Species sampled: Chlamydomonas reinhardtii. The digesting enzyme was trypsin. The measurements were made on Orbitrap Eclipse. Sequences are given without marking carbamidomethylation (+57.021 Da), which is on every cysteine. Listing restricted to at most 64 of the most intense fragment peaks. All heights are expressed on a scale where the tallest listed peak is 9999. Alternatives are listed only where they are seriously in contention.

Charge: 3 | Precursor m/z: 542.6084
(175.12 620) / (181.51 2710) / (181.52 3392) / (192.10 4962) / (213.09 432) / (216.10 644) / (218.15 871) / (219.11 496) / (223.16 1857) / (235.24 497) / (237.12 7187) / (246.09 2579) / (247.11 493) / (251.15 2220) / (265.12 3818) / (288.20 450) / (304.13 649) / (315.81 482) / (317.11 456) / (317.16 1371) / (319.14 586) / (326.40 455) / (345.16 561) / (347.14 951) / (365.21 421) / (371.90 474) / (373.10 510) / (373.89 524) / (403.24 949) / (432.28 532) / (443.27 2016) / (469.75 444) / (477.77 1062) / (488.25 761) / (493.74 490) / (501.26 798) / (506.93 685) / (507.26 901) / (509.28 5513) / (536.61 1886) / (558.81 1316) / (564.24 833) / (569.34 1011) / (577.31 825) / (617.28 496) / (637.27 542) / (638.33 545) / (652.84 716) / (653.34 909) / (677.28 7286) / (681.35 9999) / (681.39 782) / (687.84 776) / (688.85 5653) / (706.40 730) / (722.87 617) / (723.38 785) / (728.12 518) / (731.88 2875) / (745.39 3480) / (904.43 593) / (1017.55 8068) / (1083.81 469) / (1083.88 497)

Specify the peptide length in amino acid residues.
A total of 15 residues.

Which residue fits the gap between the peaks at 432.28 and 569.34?
The difference is 137.06, which corresponds to histidine (H), residue mass 137.06.

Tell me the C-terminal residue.
Lysine, K.

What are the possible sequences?
1. YTGGMVPDVHHTIAK (99%)

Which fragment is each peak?
mz,ion
218.15,y2
432.28,y4
569.34,y5
706.40,y6
403.24,y7^2
1017.55,y9
509.28,y9^2
558.81,y10^2
652.84,y12^2
681.35,y13^2
731.88,y14^2
488.25,y14^3
265.12,b2
722.87,y14-18^2
247.11,b2-18
304.13,b3-18
237.12,a2
536.61,precursor-18^3
213.09,internal PD
216.10,internal TGG
246.09,internal GGM
345.16,internal GGMV
347.14,internal TGGM
653.34,y12^2 13C
723.38,y14-18^2 13C